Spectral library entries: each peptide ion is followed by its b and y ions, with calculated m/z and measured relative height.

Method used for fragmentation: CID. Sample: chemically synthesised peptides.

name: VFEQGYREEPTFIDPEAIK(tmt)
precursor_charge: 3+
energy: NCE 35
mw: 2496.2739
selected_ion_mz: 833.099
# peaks
345.223 (1) = y4^2
376.187 (42) = b3
393.750 (64) = y5^2
440.719 (1) = b7^2
451.263 (13) = y6^2
489.360 (38) = y2
504.245 (3) = b4
505.241 (2) = b8^2
507.805 (2) = y7^2
560.397 (24) = y3
561.267 (13) = b5
569.762 (4) = b9^2
581.339 (6) = y8^2
618.288 (3) = b10^2
631.863 (2) = y9^2
668.812 (3) = b11^2
680.390 (35) = y10^2
689.440 (13) = y4
724.330 (6) = b6
742.346 (44) = b12^2
744.911 (6) = y11^2
786.492 (87) = y5
798.888 (100) = b13^2
809.432 (9) = y12^2
856.402 (61) = b14^2
880.431 (5) = b7
887.483 (8) = y13^2
901.519 (54) = y6
904.928 (8) = b15^2
969.015 (4) = y14^2
969.449 (12) = b16^2
997.525 (4) = y15^2
1004.968 (9) = b17^2
1009.474 (3) = b8
1014.603 (35) = y7
1061.555 (5) = y16^2
1126.076 (2) = y17^2
1138.516 (24) = b9
1161.672 (2) = y8
1235.569 (1) = b10
1262.719 (1) = y9
1336.617 (4) = b11
1483.685 (1) = b12
1596.769 (4) = b13
1711.796 (9) = b14

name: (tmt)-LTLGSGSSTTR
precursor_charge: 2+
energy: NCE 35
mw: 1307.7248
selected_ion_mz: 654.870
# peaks
276.167 (3) = y2
343.254 (40) = b1
377.214 (2) = y3
444.302 (34) = b2
464.246 (3) = y4
551.278 (3) = y5
557.386 (26) = b3
608.300 (10) = y6
614.407 (19) = b4
695.332 (12) = y7
701.440 (14) = b5
752.353 (56) = y8
758.461 (14) = b6
845.493 (22) = b7
865.437 (38) = y9
932.525 (17) = b8
966.485 (100) = y10
1033.573 (13) = b9
1134.620 (17) = b10

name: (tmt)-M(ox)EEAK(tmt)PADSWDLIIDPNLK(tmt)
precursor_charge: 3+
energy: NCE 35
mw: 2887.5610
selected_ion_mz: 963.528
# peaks
376.276 (4) = y1
489.360 (2) = y2
532.297 (2) = b5^2
635.291 (2) = b3
673.855 (35) = b8^2
700.456 (100) = y4
717.371 (2) = b9^2
810.411 (4) = b10^2
815.482 (23) = y5
867.924 (46) = b11^2
913.498 (4) = y14^2
924.466 (25) = b12^2
928.567 (21) = y6
981.008 (17) = b13^2
1037.550 (29) = b14^2
1041.651 (8) = y7
1063.586 (29) = b5
1095.064 (65) = b15^2
1127.646 (6) = y16^2
1154.735 (15) = y8
1200.611 (2) = b17^2
1257.154 (4) = b18^2
1269.762 (4) = y9
1542.873 (17) = y11

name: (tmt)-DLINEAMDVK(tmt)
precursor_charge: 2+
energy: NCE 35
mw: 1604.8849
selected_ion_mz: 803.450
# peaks
345.197 (29) = b1
376.276 (23) = y1
458.281 (29) = b2
475.344 (98) = y2
571.365 (28) = b3
590.371 (12) = y3
685.408 (25) = b4
721.412 (17) = y4
792.449 (28) = y5
814.451 (23) = b5
885.488 (22) = b6
921.491 (11) = y6
1016.528 (11) = b7
1035.534 (42) = y7
1131.555 (100) = b8
1148.618 (16) = y8
1230.624 (17) = b9
1261.702 (20) = y9

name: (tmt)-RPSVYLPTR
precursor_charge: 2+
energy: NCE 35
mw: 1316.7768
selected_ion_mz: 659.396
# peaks
373.219 (6) = y3
386.271 (29) = b1
416.748 (4) = b5^2
473.290 (10) = b6^2
486.303 (3) = y4
521.816 (6) = b7^2
570.356 (2) = b3
572.340 (11) = b8^2
649.367 (3) = y5
669.424 (2) = b4
748.435 (2) = y6
832.488 (6) = b5
835.467 (2) = y7
932.520 (100) = y8
945.572 (24) = b6
1143.672 (15) = b8

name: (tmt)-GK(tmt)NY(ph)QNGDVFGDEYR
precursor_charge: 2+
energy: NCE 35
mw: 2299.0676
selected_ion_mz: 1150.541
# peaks
338.182 (10) = y2
467.225 (27) = y3
582.252 (3) = y4
639.273 (7) = y5
644.450 (9) = b2
708.340 (7) = b8^2
757.874 (2) = b9^2
758.492 (8) = b3
786.342 (17) = y6
828.820 (3) = y13^2
831.408 (3) = b10^2
885.410 (100) = y7
917.432 (12) = b12^2
981.954 (9) = b13^2
1000.437 (5) = y8
1001.522 (10) = b4
1007.449 (6) = y14^2
1057.458 (10) = y9
1063.485 (18) = b14^2
1129.581 (8) = b5
1171.501 (6) = y10
1243.624 (8) = b6
1299.560 (2) = y11
1300.645 (6) = b7
1415.672 (76) = b8
1514.740 (8) = b9
1542.590 (2) = y12
1656.633 (7) = y13
1661.809 (5) = b10
1718.830 (3) = b11
1833.857 (26) = b12
1962.900 (8) = b13

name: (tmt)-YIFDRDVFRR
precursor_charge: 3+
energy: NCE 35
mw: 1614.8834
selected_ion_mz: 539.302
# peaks
175.119 (16) = y1
289.182 (2) = y4^2
346.696 (8) = y5^2
393.234 (2) = b1
424.746 (36) = y6^2
462.761 (8) = b5^2
478.288 (2) = y3
482.260 (4) = y7^2
506.318 (4) = b2
520.274 (44) = b6^2
577.357 (6) = y4
643.343 (6) = b8^2
653.386 (2) = b3
692.384 (12) = y5
721.393 (100) = b9^2
768.413 (30) = b4

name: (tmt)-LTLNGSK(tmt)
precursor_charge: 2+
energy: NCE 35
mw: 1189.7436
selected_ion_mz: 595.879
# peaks
343.254 (41) = b1
376.276 (29) = y1
444.302 (41) = b2
463.308 (12) = y2
520.329 (39) = y3
557.386 (38) = b3
634.372 (61) = y4
671.429 (29) = b4
728.450 (9) = b5
747.456 (49) = y5
815.482 (16) = b6
848.504 (100) = y6

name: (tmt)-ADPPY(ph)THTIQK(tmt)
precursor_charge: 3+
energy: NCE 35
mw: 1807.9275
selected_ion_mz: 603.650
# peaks
301.207 (3) = b1
376.276 (8) = y1
416.234 (100) = b2
428.266 (2) = y5^2
504.334 (17) = y2
546.242 (6) = b7^2
596.766 (1) = b8^2
617.418 (13) = y3
648.831 (12) = y8^2
653.308 (4) = b9^2
697.358 (80) = y9^2
717.337 (4) = b10^2
718.466 (13) = y4
855.525 (1) = y5